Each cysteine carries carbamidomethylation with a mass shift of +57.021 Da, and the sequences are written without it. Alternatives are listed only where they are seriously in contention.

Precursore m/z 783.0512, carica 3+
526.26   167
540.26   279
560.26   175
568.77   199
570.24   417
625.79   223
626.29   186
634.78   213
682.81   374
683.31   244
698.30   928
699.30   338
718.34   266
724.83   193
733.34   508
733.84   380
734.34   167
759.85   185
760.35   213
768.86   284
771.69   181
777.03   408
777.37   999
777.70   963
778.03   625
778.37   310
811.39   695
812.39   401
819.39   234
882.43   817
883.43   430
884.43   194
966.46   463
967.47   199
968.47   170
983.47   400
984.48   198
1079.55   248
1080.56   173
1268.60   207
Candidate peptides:
* GLK[GG]M[Oxidation]SATFIGNNTAIQEM[Oxidation]FK (0.99)
Modified residues: a diglycine remnant of ubiquitin on K3, oxidation on M4 and oxidation on M18 | Error: -1.3 ppm | Share of listed intensity explained: 70% | Bonds covered: 11 of 19 | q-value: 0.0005 | Measured neutral mass: 2346.132 Da
Peak identities: 540.26 is b9++; 560.26 is b4; 568.77 is b10++; 570.24 is y4; 625.79 is b11++ or y11-H2O++; 634.78 is y11++; 682.81 is b12++; 698.30 is y5; 699.30 is y5 iso1; 718.34 is b6; 724.83 is b13-NH3++ or b13-H2O++; 733.34 is b13++; 759.85 is b14-H2O++; 768.86 is b14++; 777.37 is parent-H2O+++; 811.39 is y6; 812.39 is y6 iso1; 819.39 is b7; 882.43 is y7; 883.43 is y7 iso1; 966.46 is b8; 967.47 is b8 iso1; 983.47 is y8; 984.48 is y8 iso1; 1079.55 is b9; 1080.56 is b9 iso1; 1268.60 is y11

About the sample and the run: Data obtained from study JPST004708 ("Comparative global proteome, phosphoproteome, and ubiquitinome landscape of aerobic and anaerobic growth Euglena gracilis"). Sampled organism(s): Euglena gracilis. The sample: strain: NIES-48; material: cells; treatment: anaerobic (sealed, dark, no shaking, 2 days); medium: nitrogen-free modified Cramer-Myers medium pH 3.5; extract: K-epsilon-GG ubiquitin remnant peptide enrichment; method: timsTOF HT, 60 min gradient, DDA. Proteins were subjected to digestion with trypsin. Expect fragment mass errors of up to 0.5 m/z.